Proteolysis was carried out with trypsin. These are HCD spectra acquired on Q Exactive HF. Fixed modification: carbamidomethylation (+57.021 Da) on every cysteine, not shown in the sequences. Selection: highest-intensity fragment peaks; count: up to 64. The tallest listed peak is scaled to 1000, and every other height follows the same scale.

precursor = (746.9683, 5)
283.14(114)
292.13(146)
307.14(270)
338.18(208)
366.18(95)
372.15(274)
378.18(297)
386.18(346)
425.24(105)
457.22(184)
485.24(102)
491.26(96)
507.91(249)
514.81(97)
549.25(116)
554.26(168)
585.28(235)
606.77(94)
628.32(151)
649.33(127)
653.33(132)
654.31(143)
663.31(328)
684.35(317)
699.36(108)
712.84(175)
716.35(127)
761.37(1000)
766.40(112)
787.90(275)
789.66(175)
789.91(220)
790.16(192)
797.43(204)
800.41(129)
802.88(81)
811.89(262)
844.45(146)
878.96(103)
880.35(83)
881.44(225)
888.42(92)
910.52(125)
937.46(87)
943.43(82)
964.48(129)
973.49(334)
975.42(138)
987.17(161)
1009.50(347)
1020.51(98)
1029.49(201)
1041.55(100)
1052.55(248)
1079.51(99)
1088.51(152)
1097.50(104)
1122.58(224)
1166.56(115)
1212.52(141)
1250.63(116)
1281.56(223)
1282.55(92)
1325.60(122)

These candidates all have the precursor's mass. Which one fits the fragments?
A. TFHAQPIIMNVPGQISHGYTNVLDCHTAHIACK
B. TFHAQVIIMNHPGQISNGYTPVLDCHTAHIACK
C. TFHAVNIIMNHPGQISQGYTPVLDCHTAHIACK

Chosen: B (TFHAQVIIMNHPGQISNGYTPVLDCHTAHIACK). b and y ions that find a matching peak: 17 for A, 28 for B and 22 for C.

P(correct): 99%
Marked peaks:
283.14  PGQ internal
307.14  y2
378.18  y3
386.18  b3
425.24  PVLD internal
457.22  b4
491.26  y4
507.91  y13 3+
549.25  y9 2+
585.28  b5
606.77  y10 2+
628.32  y5
649.33  b18 3+
663.31  y11 2+
684.35  b6
699.36  y6
712.84  y12 2+
761.37  y13 2+
787.90  b14 2+
797.43  b7
800.41  y7
802.88  y14-H2O 2+
811.89  y14 2+
844.45  b15 2+
878.96  b16-H2O 2+
910.52  b8
937.46  y8
964.48  b18-H2O 2+
973.49  b18 2+
1041.55  b9
1097.50  y9
1212.52  y10
1325.60  y11